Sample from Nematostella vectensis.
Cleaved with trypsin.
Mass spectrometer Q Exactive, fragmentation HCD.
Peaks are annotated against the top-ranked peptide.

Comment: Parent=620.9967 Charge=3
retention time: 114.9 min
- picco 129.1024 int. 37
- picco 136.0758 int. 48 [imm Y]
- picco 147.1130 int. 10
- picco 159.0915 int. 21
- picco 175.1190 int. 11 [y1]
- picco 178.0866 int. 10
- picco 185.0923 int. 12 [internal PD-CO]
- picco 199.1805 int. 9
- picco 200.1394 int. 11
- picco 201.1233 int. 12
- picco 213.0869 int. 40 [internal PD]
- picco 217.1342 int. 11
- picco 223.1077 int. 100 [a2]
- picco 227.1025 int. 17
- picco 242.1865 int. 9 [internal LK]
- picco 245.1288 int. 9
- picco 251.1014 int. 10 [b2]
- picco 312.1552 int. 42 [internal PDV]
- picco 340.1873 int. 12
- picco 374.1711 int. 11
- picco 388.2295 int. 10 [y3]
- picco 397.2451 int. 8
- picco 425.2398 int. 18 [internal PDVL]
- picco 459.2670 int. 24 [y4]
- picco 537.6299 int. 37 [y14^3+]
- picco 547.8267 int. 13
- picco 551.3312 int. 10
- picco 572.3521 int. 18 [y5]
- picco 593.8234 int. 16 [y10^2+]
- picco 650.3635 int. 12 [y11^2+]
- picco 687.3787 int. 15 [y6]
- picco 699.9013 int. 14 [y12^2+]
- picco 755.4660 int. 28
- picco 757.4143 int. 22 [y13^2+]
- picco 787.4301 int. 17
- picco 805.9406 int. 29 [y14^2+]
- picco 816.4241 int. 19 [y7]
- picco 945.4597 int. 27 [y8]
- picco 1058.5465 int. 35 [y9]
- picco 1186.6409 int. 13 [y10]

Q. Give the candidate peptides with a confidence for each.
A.
1. SYPDVLKLEEDLANVR (prob. 0.99)